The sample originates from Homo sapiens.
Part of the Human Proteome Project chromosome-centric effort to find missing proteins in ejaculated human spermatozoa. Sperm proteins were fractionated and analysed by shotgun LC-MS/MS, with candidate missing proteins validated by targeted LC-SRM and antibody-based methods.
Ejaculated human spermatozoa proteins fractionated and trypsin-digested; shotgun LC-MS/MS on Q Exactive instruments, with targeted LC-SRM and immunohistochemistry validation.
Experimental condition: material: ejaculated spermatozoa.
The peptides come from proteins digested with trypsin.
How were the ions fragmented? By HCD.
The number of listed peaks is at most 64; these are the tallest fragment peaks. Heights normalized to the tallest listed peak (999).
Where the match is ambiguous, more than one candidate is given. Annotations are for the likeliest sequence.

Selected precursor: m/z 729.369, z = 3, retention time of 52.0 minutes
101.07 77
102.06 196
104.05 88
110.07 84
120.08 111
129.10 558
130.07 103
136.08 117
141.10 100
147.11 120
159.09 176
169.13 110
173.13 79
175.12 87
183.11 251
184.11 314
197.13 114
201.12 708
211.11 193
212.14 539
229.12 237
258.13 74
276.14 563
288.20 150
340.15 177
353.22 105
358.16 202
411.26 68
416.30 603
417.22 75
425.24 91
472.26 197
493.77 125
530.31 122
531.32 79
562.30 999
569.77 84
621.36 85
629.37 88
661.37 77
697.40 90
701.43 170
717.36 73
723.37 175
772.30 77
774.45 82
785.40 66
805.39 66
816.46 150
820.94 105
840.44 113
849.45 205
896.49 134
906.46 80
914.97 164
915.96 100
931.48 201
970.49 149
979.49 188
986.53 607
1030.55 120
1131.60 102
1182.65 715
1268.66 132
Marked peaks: 102.06 a1; 104.05 M immonium; 110.07 H immonium; 120.08 F immonium; 129.10 y1-H2O; 147.11 y1; 201.12 a2; 211.11 b2-H2O; 229.12 b2; 340.15 b3-H2O; 358.16 b3; 416.30 y3; 531.32 y4; 569.77 b10-H2O++; 701.43 y6; 723.37 parent-H2O+++; 816.46 y7; 820.94 y14++; 840.44 y15-H2O++; 849.45 y15++; 906.46 y16-NH3++; 914.97 y16++; 931.48 y8; 970.49 y17-H2O++; 979.49 y17++; 1030.55 y9; 1131.60 y10; 1268.66 y11
Top candidate: EVEMGPFKHTVDDGLDIRK
Estimated probability: 0.99
PTMs: none; Molecular formula: C95H152N26O31S; Share of listed intensity explained: 44%; Source protein: Cullin-associated NEDD8-dissociated protein 1 (CAND1, Q86VP6); Neutral mass: 2185.085 Da